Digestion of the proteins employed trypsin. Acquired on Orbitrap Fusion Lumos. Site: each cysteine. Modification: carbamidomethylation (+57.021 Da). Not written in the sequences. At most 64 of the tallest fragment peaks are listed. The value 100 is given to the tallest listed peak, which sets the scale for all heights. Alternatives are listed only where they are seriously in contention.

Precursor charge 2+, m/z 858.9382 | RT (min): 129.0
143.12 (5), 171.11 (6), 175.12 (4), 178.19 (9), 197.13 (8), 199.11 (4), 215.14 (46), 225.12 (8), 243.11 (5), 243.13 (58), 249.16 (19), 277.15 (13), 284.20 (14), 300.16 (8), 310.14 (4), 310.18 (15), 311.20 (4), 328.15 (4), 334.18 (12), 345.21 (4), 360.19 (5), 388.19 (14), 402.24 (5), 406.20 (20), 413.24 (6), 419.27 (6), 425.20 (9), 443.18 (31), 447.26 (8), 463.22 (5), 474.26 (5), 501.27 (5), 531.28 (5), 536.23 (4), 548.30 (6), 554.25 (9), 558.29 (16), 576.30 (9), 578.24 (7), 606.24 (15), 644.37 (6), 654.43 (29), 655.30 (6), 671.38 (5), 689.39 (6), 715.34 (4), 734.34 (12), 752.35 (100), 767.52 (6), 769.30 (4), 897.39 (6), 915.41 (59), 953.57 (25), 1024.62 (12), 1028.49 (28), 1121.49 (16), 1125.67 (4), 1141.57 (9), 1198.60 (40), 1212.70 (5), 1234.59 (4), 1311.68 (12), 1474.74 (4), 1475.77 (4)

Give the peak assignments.
ion	m/z
y6	752.35
y7	915.41
b2	243.13
a2	215.14
y10	1198.60
int. PTED	443.18
y8	1028.49
b3	406.20
int. LY-CO	249.16
b5-H2O	558.29
int. PTEDY	606.24
y2	310.18
b3-H2O	388.19
int. LGL	284.20
int. LY	277.15
int. YLG	334.18
y11	1311.68
y6-H2O	734.34
y9	1141.57
y3	425.20
y4	554.25
b5	576.30
b2-H2O	225.12
int. LYLG	447.26
y5	655.30
b6	689.39
int. LG	171.11
y7-H2O	897.39
a5	548.30
b4-H2O	501.27
int. LG-CO	143.12
b6-H2O	671.38
int. PTE-H2O	310.14
int. PTE	328.15
int. PT	199.11
y12	1474.74
y4-H2O	536.23

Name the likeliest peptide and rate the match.
ELYLGLLYPTEDYK
Estimated probability: 99%
Probably co-isolated: TFSHELSDFGLESTAGEIPVVAIR (3+), giving y1 175.12, y6 654.43, b6 715.34, y7 767.52, y9 953.57, y10 1024.62, b10 1121.49, y12 1212.70